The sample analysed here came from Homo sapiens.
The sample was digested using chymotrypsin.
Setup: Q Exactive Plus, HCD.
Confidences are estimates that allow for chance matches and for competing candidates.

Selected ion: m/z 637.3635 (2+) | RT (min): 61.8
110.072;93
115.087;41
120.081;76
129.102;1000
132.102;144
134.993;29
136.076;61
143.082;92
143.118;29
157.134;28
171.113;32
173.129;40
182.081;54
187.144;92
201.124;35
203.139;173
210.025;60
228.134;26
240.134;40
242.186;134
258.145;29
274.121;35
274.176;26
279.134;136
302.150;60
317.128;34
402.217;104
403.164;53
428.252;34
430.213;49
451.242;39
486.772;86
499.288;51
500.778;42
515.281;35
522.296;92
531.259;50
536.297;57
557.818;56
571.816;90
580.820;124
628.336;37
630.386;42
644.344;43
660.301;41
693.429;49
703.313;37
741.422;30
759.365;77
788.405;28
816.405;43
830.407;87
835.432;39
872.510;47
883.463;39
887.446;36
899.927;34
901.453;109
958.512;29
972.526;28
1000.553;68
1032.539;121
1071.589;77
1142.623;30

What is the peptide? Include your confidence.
{"IKC[Carbamidomethyl]LEKEVAAL": 0.99}

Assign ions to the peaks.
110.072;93 n/a
115.087;41 n/a
120.081;76 n/a
129.102;1000 n/a
132.102;144 y1
134.993;29 n/a
136.076;61 n/a
143.082;92 n/a
143.118;29 n/a
157.134;28 n/a
171.113;32 n/a
173.129;40 n/a
182.081;54 n/a
187.144;92 n/a
201.124;35 n/a
203.139;173 y2
210.025;60 n/a
228.134;26 n/a
240.134;40 n/a
242.186;134 b2
258.145;29 n/a
274.121;35 n/a
274.176;26 y3
279.134;136 n/a
302.150;60 n/a
317.128;34 n/a
402.217;104 b3
403.164;53 internal C[Carbamidomethyl]LE
428.252;34 internal KEVA
430.213;49 n/a
451.242;39 b7^2
486.772;86 n/a
499.288;51 n/a
500.778;42 b8^2
515.281;35 n/a
522.296;92 n/a
531.259;50 internal KC[Carbamidomethyl]LE
536.297;57 b9^2
557.818;56 n/a
571.816;90 b10^2
580.820;124 y10^2
628.336;37 n/a
630.386;42 y6
644.344;43 b5
660.301;41 n/a
693.429;49 n/a
703.313;37 n/a
741.422;30 n/a
759.365;77 n/a
788.405;28 n/a
816.405;43 n/a
830.407;87 n/a
835.432;39 n/a
872.510;47 y8
883.463;39 b7-H2O
887.446;36 n/a
899.927;34 n/a
901.453;109 n/a
958.512;29 n/a
972.526;28 n/a
1000.553;68 b8
1032.539;121 y9
1071.589;77 b9
1142.623;30 b10

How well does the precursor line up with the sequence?
Theoretical m/z = 637.3629, thus error = +1.0 ppm.